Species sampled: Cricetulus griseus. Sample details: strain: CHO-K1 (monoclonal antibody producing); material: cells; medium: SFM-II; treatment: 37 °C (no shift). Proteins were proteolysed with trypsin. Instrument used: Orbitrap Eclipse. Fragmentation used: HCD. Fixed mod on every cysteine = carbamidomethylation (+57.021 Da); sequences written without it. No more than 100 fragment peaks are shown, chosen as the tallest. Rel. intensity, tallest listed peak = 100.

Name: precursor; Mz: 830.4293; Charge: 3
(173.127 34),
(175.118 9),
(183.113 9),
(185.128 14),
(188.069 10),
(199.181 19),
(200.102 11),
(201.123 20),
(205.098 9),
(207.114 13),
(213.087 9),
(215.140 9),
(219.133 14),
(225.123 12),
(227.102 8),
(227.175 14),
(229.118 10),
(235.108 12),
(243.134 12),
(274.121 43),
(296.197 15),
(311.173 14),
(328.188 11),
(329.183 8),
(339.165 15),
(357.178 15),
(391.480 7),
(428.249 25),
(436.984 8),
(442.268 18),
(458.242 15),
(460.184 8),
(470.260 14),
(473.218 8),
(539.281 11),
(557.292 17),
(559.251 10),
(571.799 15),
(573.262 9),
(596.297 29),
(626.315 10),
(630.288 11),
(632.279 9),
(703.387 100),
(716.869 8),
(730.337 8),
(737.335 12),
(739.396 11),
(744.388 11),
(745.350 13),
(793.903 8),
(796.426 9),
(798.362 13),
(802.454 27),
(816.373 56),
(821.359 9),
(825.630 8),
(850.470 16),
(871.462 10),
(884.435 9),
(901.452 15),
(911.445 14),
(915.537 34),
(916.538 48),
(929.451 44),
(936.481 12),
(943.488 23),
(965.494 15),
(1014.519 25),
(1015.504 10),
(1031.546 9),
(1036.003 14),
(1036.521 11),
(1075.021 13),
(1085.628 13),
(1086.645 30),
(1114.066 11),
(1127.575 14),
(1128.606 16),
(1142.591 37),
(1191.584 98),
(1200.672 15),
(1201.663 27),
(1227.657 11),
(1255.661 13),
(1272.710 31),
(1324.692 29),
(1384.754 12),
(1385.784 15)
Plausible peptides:
#1 LASGVEGSDIPDDGKLIGFAQLSIS	very likely, 90%
Modified residues: none
Elemental formula: C109H177N27O39
Share of listed intensity explained: 22%
Bonds covered: 9 of 24
Observed mass: 2488.266 Da
Order not fixed by the main ion series: L1-A2, S3-G4, G7-D9, P11-F19, A20-Q21, L22-S23, I24-S25
Peaks accounted for:
  816.373 b9+
  929.451 b10+
  596.297 b7-H2O+
  428.249 b5+
  201.123 y2-H2O+
  442.268 int. QLSI
  557.292 b6+
  1127.575 b23-NH3++
  185.128 b2+
  311.173 b4-H2O+
  911.445 b10-H2O+
  1036.003 b21++
  219.133 y2+
  798.362 b9-H2O+
  936.481 b19++
  539.281 b6-H2O+
  626.315 int. PDDGKL
  329.183 b4+
Likely co-fragmented peptide: LCLADGILVPGGFGIR (2+, m/z 829.46): y1+ 175.118, b2+ 274.121, b4+ 458.242, b6+ 630.288, y7+ 703.387, y8+ 802.454, y9+ 915.537, y12+ 1200.672